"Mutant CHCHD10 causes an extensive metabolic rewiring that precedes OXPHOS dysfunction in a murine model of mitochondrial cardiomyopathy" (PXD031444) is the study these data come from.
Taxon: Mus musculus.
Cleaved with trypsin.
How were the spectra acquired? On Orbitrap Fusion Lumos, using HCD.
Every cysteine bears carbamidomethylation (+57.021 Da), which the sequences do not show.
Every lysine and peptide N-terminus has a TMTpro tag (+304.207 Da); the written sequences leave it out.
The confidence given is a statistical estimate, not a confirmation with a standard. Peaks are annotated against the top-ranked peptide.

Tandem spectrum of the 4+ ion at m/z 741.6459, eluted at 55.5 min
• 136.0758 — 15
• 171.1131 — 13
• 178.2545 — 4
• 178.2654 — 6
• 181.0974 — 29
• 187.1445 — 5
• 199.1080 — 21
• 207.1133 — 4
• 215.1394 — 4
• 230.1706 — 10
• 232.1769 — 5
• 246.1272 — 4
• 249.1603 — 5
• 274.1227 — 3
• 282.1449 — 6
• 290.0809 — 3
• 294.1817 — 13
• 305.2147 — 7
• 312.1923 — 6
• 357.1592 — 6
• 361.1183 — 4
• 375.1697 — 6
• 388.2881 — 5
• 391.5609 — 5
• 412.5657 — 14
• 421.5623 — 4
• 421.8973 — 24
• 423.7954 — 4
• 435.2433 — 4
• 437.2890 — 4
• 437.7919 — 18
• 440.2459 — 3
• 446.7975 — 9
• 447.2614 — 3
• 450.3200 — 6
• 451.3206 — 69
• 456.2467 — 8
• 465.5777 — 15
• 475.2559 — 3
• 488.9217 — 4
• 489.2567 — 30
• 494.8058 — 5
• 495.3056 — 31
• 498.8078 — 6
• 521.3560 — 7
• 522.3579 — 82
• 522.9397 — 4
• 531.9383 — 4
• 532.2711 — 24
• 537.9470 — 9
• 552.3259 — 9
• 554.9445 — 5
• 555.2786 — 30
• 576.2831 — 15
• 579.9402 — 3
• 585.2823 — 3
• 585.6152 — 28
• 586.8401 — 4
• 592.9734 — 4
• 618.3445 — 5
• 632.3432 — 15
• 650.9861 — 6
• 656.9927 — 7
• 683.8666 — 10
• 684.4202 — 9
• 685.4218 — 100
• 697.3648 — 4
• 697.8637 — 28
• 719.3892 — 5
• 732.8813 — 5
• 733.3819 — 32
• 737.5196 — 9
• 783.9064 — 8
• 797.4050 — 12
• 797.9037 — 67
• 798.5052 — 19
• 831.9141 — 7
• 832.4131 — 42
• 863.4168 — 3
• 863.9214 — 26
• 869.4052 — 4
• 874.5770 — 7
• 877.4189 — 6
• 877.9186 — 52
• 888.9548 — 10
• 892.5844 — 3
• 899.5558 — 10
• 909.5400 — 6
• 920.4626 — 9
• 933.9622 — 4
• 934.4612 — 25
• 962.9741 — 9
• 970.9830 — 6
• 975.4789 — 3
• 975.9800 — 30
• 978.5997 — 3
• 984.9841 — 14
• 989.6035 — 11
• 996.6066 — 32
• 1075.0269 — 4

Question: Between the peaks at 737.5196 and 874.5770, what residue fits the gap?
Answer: The separation is 137.0574, consistent with histidine (H) at residue mass 137.0589.

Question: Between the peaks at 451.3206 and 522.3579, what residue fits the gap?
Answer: Gap: 71.0373 | Match: alanine (A) | Residue mass: 71.0371

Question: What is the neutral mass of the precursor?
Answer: Take the m/z, subtract 1.00728, multiply what remains by 4, and you get 2962.554 Da.

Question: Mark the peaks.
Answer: 451.3206 -> y1 +K | 522.3579 -> y2 +A | 685.4218 -> y3 +Y | 798.5052 -> y4 +I | 899.5558 -> y5 +T | 996.6066 -> y6 +P | 498.8078 -> y6^2 | 737.5196 -> b1 +K | 874.5770 -> b2 +H | 437.7919 -> b2^2 | 494.8058 -> b3^2 +N | 421.5623 -> b5^3 +NC | 697.3648 -> b6^2 +M | 732.8813 -> b7^2 +A | 488.9217 -> b7^3 | 797.4050 -> b8^2 +E | 531.9383 -> b8^3 | 877.4189 -> b9^2 +C | 585.2823 -> b9^3 | 933.9622 -> b10^2 +L | 978.5997 -> y6-H2O | 975.4789 -> b11-H2O^2 | 975.9800 -> b11-NH3^2 | 1075.0269 -> b13-NH3^2 | 294.1817 -> internal LTP-H2O | 312.1923 -> internal LTP | 357.1592 -> internal CLT-H2O | 361.1183 -> internal AEC | 375.1697 -> internal CLT | 475.2559 -> internal PTIY | 136.0758 -> imm. Y | 305.2147 -> intact tag

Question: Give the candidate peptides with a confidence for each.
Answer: KHNNCMAECLTPTIYAK
Posterior probability: 90%

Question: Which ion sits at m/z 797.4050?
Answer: The peak at m/z 797.4050 is the ion b8^2, which here means the first 8 residues (KHNNCMAE), charge 2+.

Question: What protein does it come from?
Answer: Creatine kinase S-type, mitochondrial (Ckmt2, Q6P8J7), residues 59 to 75.

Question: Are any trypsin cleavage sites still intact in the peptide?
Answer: The missed-cleavage count is 1, with no cut after K1.